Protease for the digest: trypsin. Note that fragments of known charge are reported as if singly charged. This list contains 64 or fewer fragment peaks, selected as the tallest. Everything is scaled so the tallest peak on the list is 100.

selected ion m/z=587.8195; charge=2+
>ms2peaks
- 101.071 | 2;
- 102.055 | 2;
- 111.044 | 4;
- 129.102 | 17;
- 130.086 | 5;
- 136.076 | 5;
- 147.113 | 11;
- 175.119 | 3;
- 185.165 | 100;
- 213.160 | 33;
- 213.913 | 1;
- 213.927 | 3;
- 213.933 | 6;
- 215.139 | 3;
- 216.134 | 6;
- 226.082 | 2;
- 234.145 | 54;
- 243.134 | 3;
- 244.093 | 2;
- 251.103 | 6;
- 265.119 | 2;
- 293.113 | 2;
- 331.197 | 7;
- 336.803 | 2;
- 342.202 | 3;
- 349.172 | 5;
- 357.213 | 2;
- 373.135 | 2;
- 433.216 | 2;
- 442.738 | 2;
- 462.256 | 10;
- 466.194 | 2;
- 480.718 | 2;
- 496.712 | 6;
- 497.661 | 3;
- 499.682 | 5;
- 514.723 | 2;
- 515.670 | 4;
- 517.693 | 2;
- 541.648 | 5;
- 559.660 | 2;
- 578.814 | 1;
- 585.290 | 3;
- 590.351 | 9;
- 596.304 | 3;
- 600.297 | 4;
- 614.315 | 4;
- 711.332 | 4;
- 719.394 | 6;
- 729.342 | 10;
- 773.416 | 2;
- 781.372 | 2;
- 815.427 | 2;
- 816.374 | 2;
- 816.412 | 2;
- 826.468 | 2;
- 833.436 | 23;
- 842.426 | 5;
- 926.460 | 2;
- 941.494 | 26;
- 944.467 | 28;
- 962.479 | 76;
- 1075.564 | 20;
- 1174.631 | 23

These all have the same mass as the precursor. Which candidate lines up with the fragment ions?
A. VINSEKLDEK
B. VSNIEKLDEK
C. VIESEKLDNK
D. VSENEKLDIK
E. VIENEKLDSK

Candidate E. Count the b and y ions that match: 4 for A, 2 for B, 6 for C, 2 for D and 14 for E.

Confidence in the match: 99%
Marked peaks: y1 +K 147.11; y2 +S 234.15; y3 +D 349.17; y4 +L 462.26; y5 +K 590.35; y6 +E 719.39; y7 +N 833.44; y8 +E 962.48; y9 +I 1075.56; b2 +VI 213.16; b3 +E 342.20; b5 +NE 585.29; b7 +KL 826.47; b8 +D 941.49; y1-H2O 129.10; y1-NH3 130.09; y2-H2O 216.13; y7-H2O 815.43; y7-NH3 816.41; y8-H2O 944.47; a2 185.17; parent-H2O++ 578.81; parent 1174.63; IE-CO internal 215.14; EN-H2O internal 226.08; IE internal 243.13; EN internal 244.09; KLD internal 357.21; ENE internal 373.14; Imm-E 102.06